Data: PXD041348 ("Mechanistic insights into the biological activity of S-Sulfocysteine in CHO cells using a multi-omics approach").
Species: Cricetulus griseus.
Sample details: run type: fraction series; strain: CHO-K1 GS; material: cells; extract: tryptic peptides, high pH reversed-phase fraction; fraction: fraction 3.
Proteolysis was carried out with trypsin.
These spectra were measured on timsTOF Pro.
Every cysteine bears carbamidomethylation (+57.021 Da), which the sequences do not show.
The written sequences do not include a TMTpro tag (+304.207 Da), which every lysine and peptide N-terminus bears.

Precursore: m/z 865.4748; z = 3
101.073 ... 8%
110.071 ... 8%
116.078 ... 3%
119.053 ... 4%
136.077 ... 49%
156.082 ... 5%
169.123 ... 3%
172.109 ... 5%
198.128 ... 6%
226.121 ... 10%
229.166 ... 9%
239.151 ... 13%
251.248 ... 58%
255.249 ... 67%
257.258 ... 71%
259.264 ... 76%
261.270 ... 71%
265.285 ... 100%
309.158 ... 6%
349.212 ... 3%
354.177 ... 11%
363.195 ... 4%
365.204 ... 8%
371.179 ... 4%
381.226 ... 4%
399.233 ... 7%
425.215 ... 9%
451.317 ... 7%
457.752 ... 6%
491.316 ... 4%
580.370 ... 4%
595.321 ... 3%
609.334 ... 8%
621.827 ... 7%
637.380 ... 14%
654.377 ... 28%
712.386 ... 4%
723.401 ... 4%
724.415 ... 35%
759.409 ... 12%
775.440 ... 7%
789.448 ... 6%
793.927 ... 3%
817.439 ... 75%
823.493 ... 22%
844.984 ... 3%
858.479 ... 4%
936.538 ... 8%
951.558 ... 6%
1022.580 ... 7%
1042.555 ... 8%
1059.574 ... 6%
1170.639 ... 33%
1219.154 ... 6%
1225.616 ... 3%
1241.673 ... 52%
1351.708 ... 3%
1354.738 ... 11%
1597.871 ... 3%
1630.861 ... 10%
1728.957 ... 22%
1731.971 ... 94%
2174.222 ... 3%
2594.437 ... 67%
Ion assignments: y(1) +K at 451.317, y(2) +E at 580.370, y(3) +G at 637.380, y(4) +S at 724.415, y(5) +V at 823.493, y(6) +Q at 951.558, y(7) +A at 1022.580, b(2) +SV at 491.316, b(3) +Y at 654.377, b(4) +Y at 817.439, b(6) +PQ at 1042.555, b(8) +QA at 1241.673, b(9) +I at 1354.738, a(4) at 789.448, int PQQ at 354.177, int PQQA at 425.215, int PQQAIA at 609.334, imm(Y) at 136.077
Candidate peptides: {"SVYYPQQAIAFAQVSGEK": "confident, 99%"}
Elemental formula: C107[13C]14H186N24[15N]4O34; Calculated mass: 2593.4037 Da; Bonds covered: 13 of 17; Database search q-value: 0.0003; Source protein: MICOS complex subunit (Apoo, A0A9J7K228); Protein positions: 193-210; Organism: Cricetulus griseus; Neutral mass: 2593.403 Da; Stretches of unproven order: S1-V2, P5-Q6, Q7-A8, A10-F11